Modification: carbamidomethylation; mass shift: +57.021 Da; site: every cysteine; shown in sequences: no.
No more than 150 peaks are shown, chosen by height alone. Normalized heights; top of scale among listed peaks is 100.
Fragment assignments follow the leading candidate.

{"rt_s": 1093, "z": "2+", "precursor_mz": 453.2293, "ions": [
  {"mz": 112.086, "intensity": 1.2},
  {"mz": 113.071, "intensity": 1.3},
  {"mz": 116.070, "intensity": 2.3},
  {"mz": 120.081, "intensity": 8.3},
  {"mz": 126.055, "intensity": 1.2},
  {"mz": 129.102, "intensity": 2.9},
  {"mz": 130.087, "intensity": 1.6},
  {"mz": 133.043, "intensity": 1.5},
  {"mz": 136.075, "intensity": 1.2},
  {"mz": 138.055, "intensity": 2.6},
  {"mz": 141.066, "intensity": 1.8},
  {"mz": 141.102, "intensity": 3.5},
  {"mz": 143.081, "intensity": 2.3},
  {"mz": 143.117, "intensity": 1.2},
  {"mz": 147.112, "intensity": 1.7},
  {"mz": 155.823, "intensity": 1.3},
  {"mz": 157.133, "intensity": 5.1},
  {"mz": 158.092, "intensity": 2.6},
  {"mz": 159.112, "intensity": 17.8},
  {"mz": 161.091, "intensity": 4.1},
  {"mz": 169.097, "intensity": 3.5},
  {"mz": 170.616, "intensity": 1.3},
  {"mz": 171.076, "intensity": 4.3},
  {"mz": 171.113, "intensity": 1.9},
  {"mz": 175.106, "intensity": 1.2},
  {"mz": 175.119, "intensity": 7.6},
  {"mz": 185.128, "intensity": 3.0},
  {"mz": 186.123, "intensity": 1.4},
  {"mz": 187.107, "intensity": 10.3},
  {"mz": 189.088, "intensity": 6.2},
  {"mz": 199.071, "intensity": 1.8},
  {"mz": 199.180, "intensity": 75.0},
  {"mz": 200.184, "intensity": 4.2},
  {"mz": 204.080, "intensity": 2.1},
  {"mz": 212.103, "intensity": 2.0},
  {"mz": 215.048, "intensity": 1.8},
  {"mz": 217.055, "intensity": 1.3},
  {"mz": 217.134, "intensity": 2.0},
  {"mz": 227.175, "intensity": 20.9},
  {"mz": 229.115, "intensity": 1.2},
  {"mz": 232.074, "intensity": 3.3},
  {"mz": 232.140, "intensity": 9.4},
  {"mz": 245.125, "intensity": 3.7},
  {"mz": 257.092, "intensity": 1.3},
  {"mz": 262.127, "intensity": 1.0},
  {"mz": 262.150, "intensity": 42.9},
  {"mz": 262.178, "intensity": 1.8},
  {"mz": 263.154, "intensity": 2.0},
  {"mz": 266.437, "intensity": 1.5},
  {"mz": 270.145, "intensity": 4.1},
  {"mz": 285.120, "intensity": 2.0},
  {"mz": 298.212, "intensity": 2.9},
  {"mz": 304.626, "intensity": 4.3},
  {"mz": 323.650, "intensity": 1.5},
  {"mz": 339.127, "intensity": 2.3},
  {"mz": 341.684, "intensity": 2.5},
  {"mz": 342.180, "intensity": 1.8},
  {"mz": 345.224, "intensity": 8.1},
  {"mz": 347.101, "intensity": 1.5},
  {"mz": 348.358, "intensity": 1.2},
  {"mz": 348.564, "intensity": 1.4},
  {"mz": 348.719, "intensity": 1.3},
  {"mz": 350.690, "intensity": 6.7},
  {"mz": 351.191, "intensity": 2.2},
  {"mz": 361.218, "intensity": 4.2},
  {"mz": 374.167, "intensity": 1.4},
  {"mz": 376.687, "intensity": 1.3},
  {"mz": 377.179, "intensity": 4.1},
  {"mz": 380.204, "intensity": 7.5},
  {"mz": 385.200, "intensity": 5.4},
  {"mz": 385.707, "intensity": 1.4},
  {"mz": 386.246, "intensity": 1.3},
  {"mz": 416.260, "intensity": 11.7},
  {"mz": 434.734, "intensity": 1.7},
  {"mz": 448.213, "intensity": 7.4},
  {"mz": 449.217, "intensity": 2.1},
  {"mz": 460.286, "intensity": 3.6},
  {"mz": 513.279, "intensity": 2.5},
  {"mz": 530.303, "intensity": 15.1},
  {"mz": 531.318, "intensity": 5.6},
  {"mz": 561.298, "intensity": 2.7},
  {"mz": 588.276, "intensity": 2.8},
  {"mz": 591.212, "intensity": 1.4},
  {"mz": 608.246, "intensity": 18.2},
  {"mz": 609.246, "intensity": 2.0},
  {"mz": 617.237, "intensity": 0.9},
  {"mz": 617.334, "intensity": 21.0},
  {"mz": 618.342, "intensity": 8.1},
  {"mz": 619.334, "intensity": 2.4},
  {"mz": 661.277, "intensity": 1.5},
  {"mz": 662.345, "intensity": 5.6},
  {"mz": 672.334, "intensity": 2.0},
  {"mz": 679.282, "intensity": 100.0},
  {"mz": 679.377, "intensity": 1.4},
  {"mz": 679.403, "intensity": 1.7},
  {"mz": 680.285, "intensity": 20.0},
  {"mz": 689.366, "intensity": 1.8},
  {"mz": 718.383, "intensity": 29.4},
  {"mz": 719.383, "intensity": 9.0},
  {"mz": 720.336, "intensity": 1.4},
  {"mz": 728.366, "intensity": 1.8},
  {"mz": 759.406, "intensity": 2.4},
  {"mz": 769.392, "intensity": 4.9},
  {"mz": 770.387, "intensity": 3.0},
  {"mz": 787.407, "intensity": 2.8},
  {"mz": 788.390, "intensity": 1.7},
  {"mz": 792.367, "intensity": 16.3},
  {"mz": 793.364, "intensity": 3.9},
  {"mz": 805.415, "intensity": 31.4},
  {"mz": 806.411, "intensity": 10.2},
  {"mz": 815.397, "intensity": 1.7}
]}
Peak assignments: {"175.119": "y_1", "262.150": "y_2", "377.179": "y_3", "448.213": "y_4", "608.246": "y_5", "304.626": "y_5(2+)", "679.282": "y_6", "792.367": "y_7", "227.175": "b_2", "298.212": "b_3", "158.092": "y_1-NH3", "245.125": "y_2-NH3", "661.277": "y_6-H2O", "199.180": "a_2", "157.133": "IA-CO internal", "185.128": "IA internal", "204.080": "AC-CO internal", "232.074": "AC internal", "347.101": "CAD internal", "112.086": "imm. R-NH3", "133.043": "imm. C(cam)", "200.184": "a_2 iso1", "263.154": "y_2 iso1", "449.217": "y_4 iso1", "609.246": "y_5 iso1", "680.285": "y_6 iso1", "793.364": "y_7 iso1"}
Potential peptides:
- IIACADSR: confident
Formula: C36H64N12O13S
Calculated mass: 904.4437 Da
Precursor mass error: +0.4 ppm
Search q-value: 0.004
Observed mass: 904.444 Da
Termini: one end was not made by the enzyme
Order not fixed by the main ion series: none

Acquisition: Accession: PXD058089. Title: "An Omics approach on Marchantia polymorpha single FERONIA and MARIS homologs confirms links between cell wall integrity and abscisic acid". The sample is from Marchantia polymorpha. Recorded for this sample: run type: fraction series; material: thallus with rhizoids; pooled conditions: Tak-1, Tak-2, Mpfer-1, Mpmri-1; extract: strong cation exchange fractionation; fraction: SCX fraction 5. Peptides were generated by digestion with trypsin. Fragmentation was carried out by HCD, with Q Exactive Plus as the instrument.